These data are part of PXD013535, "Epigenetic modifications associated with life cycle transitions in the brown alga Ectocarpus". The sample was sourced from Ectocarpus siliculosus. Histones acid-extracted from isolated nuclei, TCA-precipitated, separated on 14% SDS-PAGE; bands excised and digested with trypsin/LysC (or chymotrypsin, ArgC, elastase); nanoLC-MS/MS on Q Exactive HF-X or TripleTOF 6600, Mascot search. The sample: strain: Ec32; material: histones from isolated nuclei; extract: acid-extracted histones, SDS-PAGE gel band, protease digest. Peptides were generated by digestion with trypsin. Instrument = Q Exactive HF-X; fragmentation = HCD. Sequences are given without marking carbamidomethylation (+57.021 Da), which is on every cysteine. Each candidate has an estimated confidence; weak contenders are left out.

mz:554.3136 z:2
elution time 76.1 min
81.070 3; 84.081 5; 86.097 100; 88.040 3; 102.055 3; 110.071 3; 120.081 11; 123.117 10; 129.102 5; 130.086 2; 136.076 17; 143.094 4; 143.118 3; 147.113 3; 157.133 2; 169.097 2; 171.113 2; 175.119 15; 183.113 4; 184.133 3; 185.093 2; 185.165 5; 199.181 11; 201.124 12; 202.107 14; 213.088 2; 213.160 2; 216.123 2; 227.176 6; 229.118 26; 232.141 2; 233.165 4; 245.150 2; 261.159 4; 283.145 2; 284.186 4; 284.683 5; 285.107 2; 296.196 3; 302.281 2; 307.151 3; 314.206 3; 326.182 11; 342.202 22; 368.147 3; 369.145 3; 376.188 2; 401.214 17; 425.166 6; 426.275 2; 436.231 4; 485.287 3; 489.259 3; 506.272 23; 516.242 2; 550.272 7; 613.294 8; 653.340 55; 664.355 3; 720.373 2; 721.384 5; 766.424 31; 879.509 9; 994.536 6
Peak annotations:
imm L/I: 86.10
imm D: 88.04
imm F: 120.08
imm Y: 136.08
int PA: 169.10
y1: 175.12
int IL-CO: 199.18
a2: 201.12
int IL: 227.18
b2: 229.12
int LF-CO: 233.17
int LF: 261.16
a3: 314.21
y3-NH3: 326.18
b3: 342.20
y8-NH3²⁺: 489.26
y4: 506.27
y5: 653.34
y6: 766.42
y7: 879.51
y8: 994.54
Leading candidate: LDILFYPAR (confidence 99%)
Modifications: none; Theoretical neutral mass: 1106.6124 Da; Precursor mass error: +0.2 ppm; Share of listed intensity explained: 69%; Precursor neutral mass: 1106.613 Da; Residues whose order the peaks leave open: Y6-A8